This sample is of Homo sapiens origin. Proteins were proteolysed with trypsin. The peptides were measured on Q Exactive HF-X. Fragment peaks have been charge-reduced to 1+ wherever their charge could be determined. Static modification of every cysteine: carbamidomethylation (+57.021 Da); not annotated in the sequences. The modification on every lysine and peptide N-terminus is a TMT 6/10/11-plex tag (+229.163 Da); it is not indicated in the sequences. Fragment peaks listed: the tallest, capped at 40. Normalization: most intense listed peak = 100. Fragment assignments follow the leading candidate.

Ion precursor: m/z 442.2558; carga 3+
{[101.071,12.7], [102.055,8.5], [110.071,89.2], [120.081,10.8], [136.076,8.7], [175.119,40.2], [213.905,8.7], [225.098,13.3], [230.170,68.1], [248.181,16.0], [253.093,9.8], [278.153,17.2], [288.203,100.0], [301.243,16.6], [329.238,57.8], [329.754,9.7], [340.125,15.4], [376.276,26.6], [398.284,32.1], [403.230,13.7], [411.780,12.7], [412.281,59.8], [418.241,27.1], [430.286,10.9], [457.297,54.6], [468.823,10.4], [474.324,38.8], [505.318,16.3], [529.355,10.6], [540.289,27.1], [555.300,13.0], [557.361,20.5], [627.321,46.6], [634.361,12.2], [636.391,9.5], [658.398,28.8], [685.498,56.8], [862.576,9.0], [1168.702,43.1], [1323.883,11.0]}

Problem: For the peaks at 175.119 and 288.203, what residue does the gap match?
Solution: A residue mass of 113.084, that of leucine or isoleucine (L/I), matches the observed gap of 113.084.

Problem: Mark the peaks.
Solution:
ion	m/z
y1 +R	175.119
y2 +I	288.203
y3 +D	403.230
y4 +H	540.289
y5 +S	627.321
b2 +LN	457.297
a3	557.361
int. SHD	340.125
imm Q	101.071
imm H	110.071
tag ion	230.170

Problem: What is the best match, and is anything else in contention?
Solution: LNQISHDIR (prob. 0.99)

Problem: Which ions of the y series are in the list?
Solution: y1, y2, y3, y4 and y5.

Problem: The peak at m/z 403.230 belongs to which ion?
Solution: The ion y3 accounts for m/z 403.230: the last 3 residues (DIR), charge 1+.